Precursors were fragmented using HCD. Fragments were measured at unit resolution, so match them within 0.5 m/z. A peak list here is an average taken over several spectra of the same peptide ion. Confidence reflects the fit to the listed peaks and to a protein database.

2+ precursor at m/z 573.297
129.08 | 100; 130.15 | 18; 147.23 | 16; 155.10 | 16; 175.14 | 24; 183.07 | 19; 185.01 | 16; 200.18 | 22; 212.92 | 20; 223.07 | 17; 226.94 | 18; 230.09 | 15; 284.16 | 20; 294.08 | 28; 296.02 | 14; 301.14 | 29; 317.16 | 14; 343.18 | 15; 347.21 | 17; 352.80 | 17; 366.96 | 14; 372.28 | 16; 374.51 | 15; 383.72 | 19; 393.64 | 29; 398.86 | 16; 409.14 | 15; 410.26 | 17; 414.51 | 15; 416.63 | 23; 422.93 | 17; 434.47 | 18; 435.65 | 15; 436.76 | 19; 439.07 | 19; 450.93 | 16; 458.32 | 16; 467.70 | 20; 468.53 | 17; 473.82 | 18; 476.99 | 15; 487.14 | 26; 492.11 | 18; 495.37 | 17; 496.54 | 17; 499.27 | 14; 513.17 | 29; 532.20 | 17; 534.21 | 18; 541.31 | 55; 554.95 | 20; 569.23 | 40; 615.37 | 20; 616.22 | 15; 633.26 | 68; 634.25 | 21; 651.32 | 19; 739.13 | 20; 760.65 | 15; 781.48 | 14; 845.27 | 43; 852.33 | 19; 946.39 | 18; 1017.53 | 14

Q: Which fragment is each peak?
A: {"y1-H2O": 129.08, "b2-NH3": 183.07, "b2": 200.18, "b3-NH3": 284.16, "y2": 294.08, "b3": 301.14, "y5++": 317.16, "y8++": 473.82, "b5": 513.17, "y5": 633.26, "y5 isotope": 634.25, "y7": 845.27, "b8": 852.33, "y8": 946.39, "y9": 1017.53}

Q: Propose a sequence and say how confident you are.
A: KATPDPEIM(+15.99)K
Chance of being right: 99%

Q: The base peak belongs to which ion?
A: The ion at m/z 129.08 is y1-H2O, corresponding to the last residue (K), charge 1+ after loss of water.